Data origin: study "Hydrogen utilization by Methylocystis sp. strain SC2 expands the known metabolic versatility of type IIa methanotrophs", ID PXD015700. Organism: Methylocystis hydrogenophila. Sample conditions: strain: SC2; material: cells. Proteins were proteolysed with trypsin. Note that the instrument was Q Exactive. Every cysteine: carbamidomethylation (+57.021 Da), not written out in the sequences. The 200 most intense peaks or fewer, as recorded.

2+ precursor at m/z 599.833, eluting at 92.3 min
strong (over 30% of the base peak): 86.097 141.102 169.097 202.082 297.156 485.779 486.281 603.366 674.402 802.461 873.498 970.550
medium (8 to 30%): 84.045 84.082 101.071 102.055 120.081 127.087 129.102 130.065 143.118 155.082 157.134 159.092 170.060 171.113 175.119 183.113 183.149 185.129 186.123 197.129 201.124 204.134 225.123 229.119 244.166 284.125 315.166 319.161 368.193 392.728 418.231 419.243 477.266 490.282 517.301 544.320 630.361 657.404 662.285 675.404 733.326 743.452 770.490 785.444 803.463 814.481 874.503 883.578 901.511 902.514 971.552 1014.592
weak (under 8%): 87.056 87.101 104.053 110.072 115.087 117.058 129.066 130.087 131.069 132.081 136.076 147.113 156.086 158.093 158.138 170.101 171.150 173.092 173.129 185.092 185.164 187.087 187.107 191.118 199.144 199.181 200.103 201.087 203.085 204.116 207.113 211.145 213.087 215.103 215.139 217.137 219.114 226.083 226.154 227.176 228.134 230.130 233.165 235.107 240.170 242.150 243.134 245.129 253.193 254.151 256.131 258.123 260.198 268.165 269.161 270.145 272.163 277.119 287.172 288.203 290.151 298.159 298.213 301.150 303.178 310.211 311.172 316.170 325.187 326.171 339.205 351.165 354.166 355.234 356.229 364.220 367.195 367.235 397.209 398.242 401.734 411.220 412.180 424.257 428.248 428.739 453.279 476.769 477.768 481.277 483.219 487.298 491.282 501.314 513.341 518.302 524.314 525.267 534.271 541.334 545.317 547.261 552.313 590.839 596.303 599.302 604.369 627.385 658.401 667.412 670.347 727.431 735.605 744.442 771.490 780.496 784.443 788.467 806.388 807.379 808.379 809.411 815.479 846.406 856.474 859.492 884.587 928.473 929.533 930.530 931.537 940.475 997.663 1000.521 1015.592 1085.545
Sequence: LDPAQALAMIR (99%)
Molecular formula: C52H91N15O15S | Explained intensity: 44% | Cleavages seen: 9 of 10 | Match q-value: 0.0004 | From protein: 1-(5-phosphoribosyl)-5-[(5-phosphoribosylamino)methylideneamino] imidazole-4-carboxamide isomerase (hisA, A0A3G8M5C8) | Location: 230-240 | Precursor neutral mass: 1197.651 Da
Peak annotations: 84.045 is Q-NH3 immonium | 86.097 is L/I immonium | 87.101 is L/I immonium iso1 | 101.071 is Q immonium | 104.053 is M immonium | 158.093 is y1-NH3 | 175.119 is y1 | 201.124 is a2 | 229.119 is b2 | 284.125 is int(DPA) | 288.203 is y2 | 297.156 is int(PAQ) | 298.159 is int(PAQ) iso1 | 316.170 is int(LAM) | 326.171 is b3 | 368.193 is int(PAQA) | 397.209 is b4 | 401.734 is y7(2+) | 412.180 is int(DPAQ) | 419.243 is y3 | 428.739 is y8-NH3(2+) | 477.266 is y9-NH3(2+) | 477.768 is y9-NH3(2+) iso1 | 481.277 is int(PAQAL) | 485.779 is y9(2+) | 486.281 is y9(2+) iso1 | 490.282 is y4 | 491.282 is y4 iso1 | 525.267 is b5 | 552.313 is int(PAQALA) | 596.303 is b6 | 603.366 is y5 | 604.369 is y5 iso1 | 674.402 is y6 | 675.404 is y6 iso1 | 802.461 is y7 | 803.463 is y7 iso1 | 856.474 is y8-NH3 | 873.498 is y8 | 874.503 is y8 iso1 | 970.550 is y9 | 971.552 is y9 iso1
Probably co-isolated: ALLSAIEQVVR (2+), giving 185.129 is b2 | 298.213 is b3 | 501.314 is y4 | 630.361 is y5 | 814.481 is y7 | 901.511 is y8 | 1014.592 is y9